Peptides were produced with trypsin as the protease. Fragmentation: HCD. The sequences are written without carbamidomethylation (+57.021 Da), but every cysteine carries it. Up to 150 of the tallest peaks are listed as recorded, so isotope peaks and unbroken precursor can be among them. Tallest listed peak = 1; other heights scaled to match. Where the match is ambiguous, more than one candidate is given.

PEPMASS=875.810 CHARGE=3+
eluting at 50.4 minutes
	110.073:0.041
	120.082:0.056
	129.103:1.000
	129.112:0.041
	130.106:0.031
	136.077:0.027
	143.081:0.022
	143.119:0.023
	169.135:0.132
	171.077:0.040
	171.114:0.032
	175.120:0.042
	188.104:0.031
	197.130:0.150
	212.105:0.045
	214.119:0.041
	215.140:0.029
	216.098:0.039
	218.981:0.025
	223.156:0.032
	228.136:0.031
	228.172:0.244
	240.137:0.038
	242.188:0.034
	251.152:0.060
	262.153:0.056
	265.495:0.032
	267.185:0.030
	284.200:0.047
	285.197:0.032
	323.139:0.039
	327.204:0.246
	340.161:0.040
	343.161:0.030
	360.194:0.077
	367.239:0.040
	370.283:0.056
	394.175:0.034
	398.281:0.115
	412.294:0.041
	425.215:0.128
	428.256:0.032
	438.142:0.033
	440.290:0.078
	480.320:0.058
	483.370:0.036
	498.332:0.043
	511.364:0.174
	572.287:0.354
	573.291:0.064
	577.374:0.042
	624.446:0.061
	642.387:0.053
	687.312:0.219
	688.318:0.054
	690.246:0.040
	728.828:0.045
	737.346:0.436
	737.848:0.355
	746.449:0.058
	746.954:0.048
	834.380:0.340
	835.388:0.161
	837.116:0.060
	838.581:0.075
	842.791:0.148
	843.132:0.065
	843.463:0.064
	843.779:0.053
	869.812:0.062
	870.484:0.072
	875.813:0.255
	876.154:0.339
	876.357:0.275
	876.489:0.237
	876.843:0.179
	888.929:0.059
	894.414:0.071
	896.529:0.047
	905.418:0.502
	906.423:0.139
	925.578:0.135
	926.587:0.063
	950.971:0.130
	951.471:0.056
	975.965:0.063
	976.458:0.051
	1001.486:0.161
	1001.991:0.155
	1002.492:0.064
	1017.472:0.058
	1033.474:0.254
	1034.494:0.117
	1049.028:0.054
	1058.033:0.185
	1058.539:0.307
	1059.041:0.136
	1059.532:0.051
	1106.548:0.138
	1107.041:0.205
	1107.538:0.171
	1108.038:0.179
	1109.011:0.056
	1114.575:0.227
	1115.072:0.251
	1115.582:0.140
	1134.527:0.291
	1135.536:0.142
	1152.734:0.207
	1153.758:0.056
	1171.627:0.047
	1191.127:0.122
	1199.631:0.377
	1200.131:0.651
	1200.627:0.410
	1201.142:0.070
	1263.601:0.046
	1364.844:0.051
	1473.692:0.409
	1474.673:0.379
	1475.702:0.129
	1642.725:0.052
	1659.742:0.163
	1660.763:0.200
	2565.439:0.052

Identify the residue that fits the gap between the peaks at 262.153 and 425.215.
The gap is 163.062, which matches tyrosine (Y), residue mass 163.063.

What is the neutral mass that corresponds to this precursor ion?
It is 2624.408 Da, since (m/z − 1.00728) × 3 gives that value.

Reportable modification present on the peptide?
No, nothing to report.

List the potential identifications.
VKGLILTLKGEPGGQTQAFDFYSR
Match probability: 0.99

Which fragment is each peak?
ion	m/z
y22^2+ isotope	1200.13
y7	905.42
y13^2+	737.35
y22^2+ 2nd isotope	1200.63
y13	1473.69
y22^2+	1199.63
y13^2+ isotope	737.85
y4	572.29
y6	834.38
parent^3+ isotope	876.15
y19^2+ isotope	1058.54
y9	1134.53
parent^3+	875.81
y8	1033.47
y20^2+ isotope	1115.07
b2	228.17
parent^3+ 2nd isotope	876.49
y20^2+	1114.58
y5	687.31
b11	1152.73
y19^2+	1058.03
b5	511.36
y15	1659.74
y18^2+	1001.49
y6 isotope	835.39
y18^2+ isotope	1001.99
internal LT-18	197.13
y23^3+	842.79
y9 isotope	1135.54
y20^2+ 2nd isotope	1115.58
y7 isotope	906.42
y19^2+ 2nd isotope	1059.04
y17^2+	950.97
y3	425.22
y22-17^2+	1191.13
b4	398.28
b8	838.58
y16^2+	894.41
y23^3+ isotope	843.13
y4 isotope	573.29
y23^3+ 2nd isotope	843.46
y18^2+ 2nd isotope	1002.49
parent-18^3+	869.81
b6	624.45
b15^2+	746.45
a4	370.28
y2	262.15
immonium F	120.08
y17^2+ isotope	951.47
y5 isotope	688.32
y19-18^2+	1049.03
y15-17	1642.73
b15^2+ isotope	746.95
b18^2+	896.53
internal GLI	284.20
y13-17^2+	728.83
internal PGG	212.11
y1	175.12
internal KGLI	412.29
internal PGGQ	340.16
a5	483.37
internal LK	242.19
internal GL	171.11
b3	285.20
b3-18	267.19
internal LT	215.14
immonium Y	136.08
internal GL-28	143.12